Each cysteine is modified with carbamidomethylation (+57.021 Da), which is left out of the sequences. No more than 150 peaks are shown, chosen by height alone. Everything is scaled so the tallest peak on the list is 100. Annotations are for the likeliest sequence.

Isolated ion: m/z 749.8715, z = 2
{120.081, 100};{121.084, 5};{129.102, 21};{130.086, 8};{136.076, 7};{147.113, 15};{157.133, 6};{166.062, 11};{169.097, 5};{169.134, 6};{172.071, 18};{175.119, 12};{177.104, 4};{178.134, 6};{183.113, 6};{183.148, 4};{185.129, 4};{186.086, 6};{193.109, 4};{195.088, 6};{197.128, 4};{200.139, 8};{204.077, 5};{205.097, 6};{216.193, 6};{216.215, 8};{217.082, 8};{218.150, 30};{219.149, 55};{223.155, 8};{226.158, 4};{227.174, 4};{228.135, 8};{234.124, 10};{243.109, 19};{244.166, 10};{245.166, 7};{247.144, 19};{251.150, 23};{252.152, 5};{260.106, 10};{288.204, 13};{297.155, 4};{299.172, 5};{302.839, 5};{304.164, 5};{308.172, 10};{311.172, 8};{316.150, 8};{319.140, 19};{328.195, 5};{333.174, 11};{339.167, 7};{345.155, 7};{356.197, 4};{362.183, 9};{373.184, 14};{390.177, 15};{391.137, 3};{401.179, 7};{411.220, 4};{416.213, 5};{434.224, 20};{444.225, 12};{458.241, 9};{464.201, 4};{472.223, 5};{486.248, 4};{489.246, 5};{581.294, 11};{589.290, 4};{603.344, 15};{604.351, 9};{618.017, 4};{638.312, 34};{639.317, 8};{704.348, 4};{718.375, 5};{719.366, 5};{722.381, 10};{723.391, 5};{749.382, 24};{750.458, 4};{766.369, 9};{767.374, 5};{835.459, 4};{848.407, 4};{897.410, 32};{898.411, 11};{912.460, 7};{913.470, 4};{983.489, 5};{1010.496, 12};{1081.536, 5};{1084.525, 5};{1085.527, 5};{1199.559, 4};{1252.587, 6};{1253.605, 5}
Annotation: 147.113 (y1+ +K), 218.150 (y2+ +A), 333.174 (y3+ +D), 434.224 (y4+ +T), 581.294 (y5+ +F), 638.312 (y6+ +G), 766.369 (y7+ +Q), 897.410 (y8+ +M), 1010.496 (y9+ +I), 1081.536 (y10+ +A), 1252.587 (y12+ +GN), 247.144 (b2+ +VF), 304.164 (b3+ +G), 489.246 (b5+ +NA), 129.102 (y1-H2O+), 130.086 (y1-NH3+), 200.139 (y2-H2O+), 316.150 (y3-NH3+), 416.213 (y4-H2O+), 589.290 (y11-H2O++), 401.179 (b4-NH3+), 472.223 (b5-NH3+), 219.149 (a2+), 157.133 (internal-AI-CO), 172.071 (internal-GN), 185.129 (internal-AI), 186.086 (internal-NA), 205.097 (internal-FG), 217.082 (internal-TD), 243.109 (internal-GNA), 260.106 (internal-MQ), 299.172 (internal-NAI), 319.140 (internal-FGN), 390.177 (internal-FGNA), 444.225 (internal-AIMQ), 120.081 (F immonium), 121.084 (F immonium 13C), 639.317 (y6+ 13C), 767.374 (y7+ 13C), 898.411 (y8+ 13C)
Sequence: VFGNAIMQGFTDAK (very strong, 99%)
Chemical formula: C67H103N17O20S | Calculated mass: 1497.7286 Da | Bond coverage: 12 of 13 | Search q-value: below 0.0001 | Protein match: Lipoprotein (PMI3692, B4EXP2) | Residues: 183-196 | Species: Proteus mirabilis
Apparently also in the isolation window: LHGVTDVILVDTAGHDSVELR (3+), giving 175.119 (y1+), 251.150 (b2+), 288.204 (y2+), 308.172 (b3+), 603.344 (y5+), 718.375 (y6+), 722.381 (b7+), 983.489 (y9+), 1199.559 (y11+)

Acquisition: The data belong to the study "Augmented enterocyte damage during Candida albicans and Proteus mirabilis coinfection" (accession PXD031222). Species listed for the study: Candida albicans and Proteus mirabilis HI4320. Sample conditions: strain: HI4320; medium: KBM cell culture medium; treatment: none (unconditioned medium); time: 5 h. The digestion used trypsin. Tandem mass spectra were obtained on Q Exactive HF.